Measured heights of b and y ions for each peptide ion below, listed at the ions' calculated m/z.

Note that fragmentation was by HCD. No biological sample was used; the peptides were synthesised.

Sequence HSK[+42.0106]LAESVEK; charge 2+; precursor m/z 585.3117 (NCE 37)
147.113 100 y1
225.098 89 b2
276.155 78 y2
290.166 14 b5(2+)
354.687 8 b6(2+)
375.224 19 y3
395.204 53 b3
398.203 7 b7(2+)
462.256 59 y4
508.288 77 b4
579.325 68 b5
591.298 23 y5
662.336 43 y6
708.367 72 b6
775.420 39 y7
795.400 75 b7
894.468 21 b8
945.525 37 y8
1023.511 20 b9
1032.557 78 y9

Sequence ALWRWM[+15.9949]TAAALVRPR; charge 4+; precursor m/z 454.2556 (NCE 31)
175.119 6 y1
185.128 9 b2
272.172 3 y2
320.716 1 y5(2+)
356.235 2 y6(2+)
391.753 7 y7(2+)
427.272 10 y8(2+)
428.273 2 y3
477.796 17 y9(2+)
481.938 6 y12(3+)
527.341 2 y4
543.965 100 y13(3+)
581.659 13 y14(3+)
640.425 2 y5
644.353 2 y11(2+)
711.462 1 y6

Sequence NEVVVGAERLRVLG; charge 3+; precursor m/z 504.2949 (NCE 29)
244.093 22 b2
343.161 9 b3
357.243 2 y6(2+)
457.283 1 y8(2+)
485.793 24 y9(2+)
535.327 43 y10(2+)
584.862 100 y11(2+)
634.396 98 y12(2+)
698.917 9 y13(2+)

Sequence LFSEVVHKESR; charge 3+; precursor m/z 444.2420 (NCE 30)
175.119 7 y1
261.160 12 b2
262.151 14 y2
328.677 17 y5(2+)
378.212 9 y6(2+)
391.194 6 y3
427.746 18 y7(2+)
492.267 9 y8(2+)
519.289 19 y4
535.783 100 y9(2+)
609.317 54 y10(2+)
656.347 40 y5
755.416 22 y6
854.484 9 y7
983.527 3 y8

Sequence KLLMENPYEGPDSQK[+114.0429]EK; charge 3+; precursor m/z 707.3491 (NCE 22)
147.113 30 y1
355.270 11 b3
413.728 22 b7(2+)
473.235 55 y7(2+)
495.260 17 b8(2+)
501.746 69 y8(2+)
518.293 13 y3
559.781 15 b9(2+)
566.267 15 y9(2+)
588.292 12 b10(2+)
646.352 9 y4
696.326 36 y11(2+)
729.396 79 b6
848.411 11 y6
939.931 21 y15(2+)
945.464 41 y7
989.512 25 b8
996.473 19 y16(2+)
1002.485 100 y8
1118.555 44 b9
1131.528 59 y9
1175.577 22 b10

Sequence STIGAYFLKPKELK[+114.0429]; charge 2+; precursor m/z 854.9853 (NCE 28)
189.087 13 b2
261.156 48 y1
359.193 15 b4
374.240 22 y2
430.230 14 b5
503.282 3 y3
558.842 3 y8(2+)
593.293 10 b6
631.377 5 y4
640.374 10 y9(2+)
675.893 10 y10(2+)
704.403 28 y11(2+)
728.430 100 y5
740.361 9 b7
760.945 24 y12(2+)
811.469 3 y13(2+)
853.445 5 b8
856.525 56 y6
969.609 39 y7
981.540 3 b9
1116.678 44 y8
1206.688 3 b11
1279.741 32 y9
1335.731 6 b12
1350.778 8 y10
1407.799 21 y11
1448.815 12 b13
1520.884 3 y12